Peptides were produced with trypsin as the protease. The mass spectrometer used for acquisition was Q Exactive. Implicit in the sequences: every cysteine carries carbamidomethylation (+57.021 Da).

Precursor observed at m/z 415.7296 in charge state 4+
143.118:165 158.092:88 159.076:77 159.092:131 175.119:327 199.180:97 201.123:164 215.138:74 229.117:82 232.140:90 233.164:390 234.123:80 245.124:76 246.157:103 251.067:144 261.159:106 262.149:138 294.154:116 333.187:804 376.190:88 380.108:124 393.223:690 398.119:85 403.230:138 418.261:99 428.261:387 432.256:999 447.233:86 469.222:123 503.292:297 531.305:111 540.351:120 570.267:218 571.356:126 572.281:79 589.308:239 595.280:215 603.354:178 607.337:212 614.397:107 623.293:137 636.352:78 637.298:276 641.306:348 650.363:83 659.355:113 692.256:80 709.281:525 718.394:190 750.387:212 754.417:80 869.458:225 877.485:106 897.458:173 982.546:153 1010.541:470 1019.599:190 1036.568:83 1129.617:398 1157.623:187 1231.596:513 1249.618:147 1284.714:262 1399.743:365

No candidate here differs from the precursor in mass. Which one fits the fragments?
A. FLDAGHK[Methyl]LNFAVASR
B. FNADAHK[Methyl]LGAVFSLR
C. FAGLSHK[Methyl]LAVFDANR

A
Matches among the b and y ions: 16 for A, 2 for B and 2 for C.

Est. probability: 90%
Peak identities: 158.09 is y1-NH3 | 159.08 is internal-AS | 175.12 is y1 | 201.12 is internal-LD-CO | 229.12 is internal-LD | 233.16 is a2 | 245.12 is y2-NH3 | 261.16 is b2 | 262.15 is y2 | 333.19 is y3 | 376.19 is b3 | 432.26 is y4 | 503.29 is y5 | 607.34 is y11++ | 623.29 is b6-H2O | 641.31 is b6 | 650.36 is y6 | 877.49 is y8 | 982.55 is a9 | 1010.54 is b9 | 1019.60 is y9 | 1129.62 is a10 | 1157.62 is b10 | 1284.71 is y12 | 1399.74 is y13